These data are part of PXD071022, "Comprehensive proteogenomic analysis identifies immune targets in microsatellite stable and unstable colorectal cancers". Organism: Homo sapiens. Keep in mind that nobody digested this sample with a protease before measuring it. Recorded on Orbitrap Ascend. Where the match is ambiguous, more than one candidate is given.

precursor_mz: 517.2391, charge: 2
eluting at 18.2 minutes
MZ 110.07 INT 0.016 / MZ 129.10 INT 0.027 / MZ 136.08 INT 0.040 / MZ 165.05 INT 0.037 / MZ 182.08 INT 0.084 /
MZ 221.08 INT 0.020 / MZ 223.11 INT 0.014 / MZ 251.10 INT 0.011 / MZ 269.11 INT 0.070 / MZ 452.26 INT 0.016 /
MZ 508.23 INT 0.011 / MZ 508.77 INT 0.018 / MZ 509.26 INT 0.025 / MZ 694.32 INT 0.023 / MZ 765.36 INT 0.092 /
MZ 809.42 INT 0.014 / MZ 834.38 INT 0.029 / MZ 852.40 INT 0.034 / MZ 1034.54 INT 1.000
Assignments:
182.08: y1
269.11: y2
694.32: b7
765.36: b8
852.40: b9
251.10: y2-H2O
834.38: b9-H2O
508.23: prec-H2O++
110.07: imm H
136.08: imm Y
Putative IDs:
#1 IQHGNSGASY | 90%
Modifications: none | Elemental formula: C43H64N14O16 | Error: +1.1 ppm | Cleavages seen: 3 of 9 | Protein: Transmembrane channel-like protein 5 (TMC5, Q6UXY8) | Taxon: Homo sapiens | Observed mass: 1032.464 Da